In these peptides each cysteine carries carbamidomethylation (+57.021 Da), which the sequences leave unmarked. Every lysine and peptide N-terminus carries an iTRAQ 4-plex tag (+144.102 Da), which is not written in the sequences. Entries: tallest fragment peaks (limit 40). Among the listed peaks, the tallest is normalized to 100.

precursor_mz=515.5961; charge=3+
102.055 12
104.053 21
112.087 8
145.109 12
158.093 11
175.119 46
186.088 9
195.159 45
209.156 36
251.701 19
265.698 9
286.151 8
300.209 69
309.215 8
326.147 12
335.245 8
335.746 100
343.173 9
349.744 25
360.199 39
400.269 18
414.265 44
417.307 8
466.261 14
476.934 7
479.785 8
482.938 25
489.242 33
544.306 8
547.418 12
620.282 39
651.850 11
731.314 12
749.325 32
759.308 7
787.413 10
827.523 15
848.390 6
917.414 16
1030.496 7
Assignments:
102.055 → Imm-E
104.053 → Imm-M
112.087 → Imm-R-NH3
145.109 → whole tag
158.093 → y1-NH3
175.119 → y1
186.088 → internal GQ
209.156 → b1++
265.698 → b2++
286.151 → y2-NH3
300.209 → b3-H3PO4++
343.173 → y3-NH3
349.744 → b4-H3PO4++
360.199 → y3
414.265 → b5-H3PO4++
417.307 → b1
479.785 → b6-H3PO4++
482.938 → prec-H3PO4+++
489.242 → y4
544.306 → b7-H3PO4++
620.282 → y5
731.314 → y6-H2O
749.325 → y6
827.523 → b5-H3PO4
848.390 → y7
917.414 → y8-H3PO4
1030.496 → y9-H3PO4
What it could be:
1) KIS(+79.97)VEMEGQR	0.99
Mods: phosphorylation on S3 | Monoisotopic mass: 1543.7673 Da | Mass error: -0.5 ppm | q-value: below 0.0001 | Source protein: Microtubule-actin cross-linking factor 1, isoforms 1/2/3/4 (Macf1, Q9QXZ0) | Protein positions: 2821-2830 | Protein's organism: Mus musculus | Stretches of unproven order: G8-Q9

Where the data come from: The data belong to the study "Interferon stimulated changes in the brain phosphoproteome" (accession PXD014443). Sample origin: Mus musculus. Conditions of this sample: material: primary astrocytes; extract: singly phosphorylated peptides; fraction: 2. The digest was prepared with trypsin. Instrument: Q Exactive.